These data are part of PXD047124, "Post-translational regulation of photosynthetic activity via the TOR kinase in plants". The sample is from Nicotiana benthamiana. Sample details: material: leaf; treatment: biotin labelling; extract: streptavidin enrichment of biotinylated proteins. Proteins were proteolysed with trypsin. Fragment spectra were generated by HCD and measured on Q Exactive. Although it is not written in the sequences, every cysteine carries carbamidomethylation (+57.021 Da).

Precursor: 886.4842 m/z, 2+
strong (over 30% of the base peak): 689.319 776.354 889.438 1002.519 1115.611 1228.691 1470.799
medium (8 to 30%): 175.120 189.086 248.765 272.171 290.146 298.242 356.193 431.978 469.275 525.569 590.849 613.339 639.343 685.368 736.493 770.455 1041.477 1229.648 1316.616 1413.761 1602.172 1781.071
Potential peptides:
1. STIGGQILLLSGQVDDR [high]
Mods: none; Molecular formula: C75H130N22O27; Calculated mass: 1770.9476 Da; Mass error: +3.5 ppm; Matched intensity: 74%; Bond coverage: 11 of 16; Order taken from the database: S1-T2, G5-Q6, G12-D15
Peak identities:
| m/z | ion |
|---|---|
| 175.12 | y1 +R |
| 290.15 | y2 +D |
| 689.32 | y6 |
| 776.35 | y7 +S |
| 889.44 | y8 +L |
| 1002.52 | y9 +L |
| 1115.61 | y10 +L |
| 1228.69 | y11 +I |
| 1413.76 | y13 +GQ |
| 1470.80 | y14 +G |
| 189.09 | b2 +ST |
| 770.46 | b8 |
| 639.34 | b7-H2O |
| 356.19 | int IGGQ |